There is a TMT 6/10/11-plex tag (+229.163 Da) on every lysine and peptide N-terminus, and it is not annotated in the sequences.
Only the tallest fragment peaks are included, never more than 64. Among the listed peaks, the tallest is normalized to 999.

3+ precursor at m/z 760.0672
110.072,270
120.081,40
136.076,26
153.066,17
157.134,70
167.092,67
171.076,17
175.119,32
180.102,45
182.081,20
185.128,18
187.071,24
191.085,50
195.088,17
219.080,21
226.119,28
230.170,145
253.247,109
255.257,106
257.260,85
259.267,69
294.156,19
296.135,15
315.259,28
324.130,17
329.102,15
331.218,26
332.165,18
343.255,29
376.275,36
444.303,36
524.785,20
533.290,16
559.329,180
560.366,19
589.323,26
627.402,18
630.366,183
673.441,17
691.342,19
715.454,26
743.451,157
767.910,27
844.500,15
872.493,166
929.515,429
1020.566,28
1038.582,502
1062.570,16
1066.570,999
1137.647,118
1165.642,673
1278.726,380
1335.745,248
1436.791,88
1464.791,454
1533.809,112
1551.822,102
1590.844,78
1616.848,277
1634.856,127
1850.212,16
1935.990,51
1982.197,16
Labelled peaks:
182.081  y1
331.218  b1
444.303  b2
559.329  b3
630.366  b4
743.451  b5
872.493  b6
929.515  b7
1066.570  b8
1165.642  b9
1278.726  b10
1335.745  b11
1464.791  b12
1551.822  b13
524.785  b8-H2O++
1533.809  b13-H2O
1634.856  b14-H2O
715.454  a5
844.500  a6
1038.582  a8
1137.647  a9
1436.791  a12
157.134  internal AI-CO
167.092  internal GH-CO
185.128  internal AI
187.071  internal DA
191.085  internal M[Oxidation]A-CO
195.088  internal GH
219.080  internal M[Oxidation]A
294.156  internal GHV
324.130  internal EGH
332.165  internal LM[Oxidation]A
110.072  imm H
136.076  imm Y
230.170  intact tag
Peptide candidates:
1. TLDAIEGHVLGESTLM[Oxidation]AIY, 0.99
Mods: oxidation on M16
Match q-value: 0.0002
Protein's organism: Pisum sativum

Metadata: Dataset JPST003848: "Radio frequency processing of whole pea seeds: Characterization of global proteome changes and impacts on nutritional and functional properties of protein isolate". Taxon: Lathyrus oleraceus subsp. oleraceus. Experimental condition: material: seed protein isolate. Digest: trypsin. Data acquired on Q Exactive.